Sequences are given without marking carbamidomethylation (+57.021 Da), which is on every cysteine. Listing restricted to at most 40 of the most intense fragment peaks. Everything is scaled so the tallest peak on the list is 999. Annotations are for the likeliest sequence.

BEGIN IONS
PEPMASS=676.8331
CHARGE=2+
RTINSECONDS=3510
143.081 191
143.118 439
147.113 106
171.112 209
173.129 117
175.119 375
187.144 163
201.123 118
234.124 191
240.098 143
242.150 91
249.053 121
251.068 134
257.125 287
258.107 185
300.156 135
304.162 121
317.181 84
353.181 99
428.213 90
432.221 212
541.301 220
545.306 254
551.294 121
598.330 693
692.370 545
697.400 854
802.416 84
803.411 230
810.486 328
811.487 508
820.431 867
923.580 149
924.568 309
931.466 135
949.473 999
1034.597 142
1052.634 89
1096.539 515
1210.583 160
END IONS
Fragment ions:
y1 +R	175.119
y2 +E	304.162
y3 +Q	432.221
y4 +L	545.306
y5 +F	692.370
y6 +Q	820.431
y7 +E	949.473
y8 +F	1096.539
y9 +N	1210.583
b2 +AA	143.081
b3 +N	257.125
y6-H2O	802.416
y6-NH3	803.411
y7-H2O	931.466
b3-NH3	240.098
int(LQ)	242.150
int(EQ)	258.107
Matches:
  AANFEQFLQER | 99%
Modified residues: none
Chemical formula: C60H89N17O19
Theoretical neutral mass: 1351.6521 Da
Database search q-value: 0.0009
From protein: Large ribosomal subunit protein eL22 (RPL22, P35268)
Protein positions: 36-46
Specificity: one end was not made by the enzyme
Residues whose order the peaks leave open: none

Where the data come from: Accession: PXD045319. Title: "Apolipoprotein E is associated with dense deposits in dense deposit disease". Organism: Homo sapiens. The study compares the glomerular proteome of two forms of C3 glomerulopathy, dense deposit disease and C3 glomerulonephritis, to explain why deposits appear dense only in dense deposit disease. Glomeruli were laser-microdissected from kidney biopsies of patient cases and controls and analysed by label-free LC-MS/MS. Sample details: material: laser-microdissected glomeruli (FFPE kidney biopsy); clinical group: C3 glomerulonephritis. Proteolysis was carried out with trypsin.